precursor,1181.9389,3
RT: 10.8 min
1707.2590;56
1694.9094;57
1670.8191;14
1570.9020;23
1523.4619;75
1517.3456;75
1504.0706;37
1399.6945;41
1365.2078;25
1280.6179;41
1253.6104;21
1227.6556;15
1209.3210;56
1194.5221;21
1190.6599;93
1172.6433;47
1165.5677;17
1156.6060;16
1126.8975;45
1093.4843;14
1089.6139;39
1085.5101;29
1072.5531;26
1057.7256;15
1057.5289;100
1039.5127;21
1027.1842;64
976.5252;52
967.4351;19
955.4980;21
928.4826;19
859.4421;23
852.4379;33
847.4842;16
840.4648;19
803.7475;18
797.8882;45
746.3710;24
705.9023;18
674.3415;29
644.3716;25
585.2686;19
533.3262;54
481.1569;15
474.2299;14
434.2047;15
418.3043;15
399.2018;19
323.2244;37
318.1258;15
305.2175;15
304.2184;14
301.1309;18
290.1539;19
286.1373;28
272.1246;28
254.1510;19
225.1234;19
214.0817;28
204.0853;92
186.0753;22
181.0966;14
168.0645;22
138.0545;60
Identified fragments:
- 181.0966: y3++
- 305.2175: intact tag
- 399.2018: NGQV internal
- 418.3043: b1
- 533.3262: b2
- 585.2686: PTSNGQ internal
- 847.4842: b5
- 859.4421: y7
- 976.5252: b6
- 1039.5127: y9-H2O
- 1057.5289: y9
- 1089.6139: b7
- 1156.6060: y10
- 1172.6433: b8-H2O
- 1190.6599: b8
- 1227.6556: y11
- 1399.6945: y13
- 1670.8191: y16
Hits:
- (tmtpro)-IDNTVEITPTSNGQVGTLGDAVPTEQLQGER (good, 90%)
Modifications: a TMTpro tag on the N-terminus | Elemental formula: C143[13C]7H248N40[15N]2O56 | Monoisotopic mass: 3542.8025 Da | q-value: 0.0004 | From protein: Solute carrier family 22 member 17 (SLC22A17, Q8WUG5) | Species: Homo sapiens | Measured neutral mass: 3542.795 Da

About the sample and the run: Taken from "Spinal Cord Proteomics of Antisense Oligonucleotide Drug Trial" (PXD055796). Biological source: Homo sapiens. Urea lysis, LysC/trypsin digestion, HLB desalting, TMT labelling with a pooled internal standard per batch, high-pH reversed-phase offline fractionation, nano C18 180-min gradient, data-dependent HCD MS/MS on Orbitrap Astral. Sample conditions: run type: fraction series; material: spinal cord tissue; extract: high-pH reversed-phase peptide fraction; fraction: 56. enzyme=trypsin. The mass spectrometer used was Orbitrap Astral, with HCD as the fragmentation method.